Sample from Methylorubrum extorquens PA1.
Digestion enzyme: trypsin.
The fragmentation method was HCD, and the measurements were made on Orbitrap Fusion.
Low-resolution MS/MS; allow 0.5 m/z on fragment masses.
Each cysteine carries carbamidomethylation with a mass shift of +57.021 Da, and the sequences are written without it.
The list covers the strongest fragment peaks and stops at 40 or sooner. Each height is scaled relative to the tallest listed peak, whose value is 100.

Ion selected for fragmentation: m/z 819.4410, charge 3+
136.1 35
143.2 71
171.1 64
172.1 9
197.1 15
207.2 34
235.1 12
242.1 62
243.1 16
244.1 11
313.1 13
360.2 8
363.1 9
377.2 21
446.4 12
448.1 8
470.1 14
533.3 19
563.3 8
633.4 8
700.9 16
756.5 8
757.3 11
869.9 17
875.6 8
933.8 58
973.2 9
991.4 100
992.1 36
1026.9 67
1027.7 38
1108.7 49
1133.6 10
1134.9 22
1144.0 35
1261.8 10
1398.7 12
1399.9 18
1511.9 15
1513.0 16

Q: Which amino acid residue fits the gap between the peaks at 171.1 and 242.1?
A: The gap comes to 71.0. The residue that fits is alanine (A), residue mass 71.0.

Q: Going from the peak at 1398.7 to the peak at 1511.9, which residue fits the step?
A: Measured gap 113.2 versus residue mass 113.1: a match to leucine or isoleucine (L/I).

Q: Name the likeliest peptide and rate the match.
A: GLAYADGAILLHQADTTLVSLDAK
P(correct): 99%

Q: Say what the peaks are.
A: 991.4 y(19)++, 143.2 a(2), 1026.9 y(20)++, 171.1 b(2), 242.1 b(3), 933.8 y(18)++, 136.1 Imm-Y, 1144.0 y(22)++, 377.2 a(4), 533.3 y(5), 869.9 y(16)++, 1513.0 y(14) isotope, 1511.9 y(14), 1398.7 y(13), 446.4 y(4), 1133.6 y(11), 1261.8 y(12), 360.2 b(8)++, 563.3 a(6), 756.5 y(14)++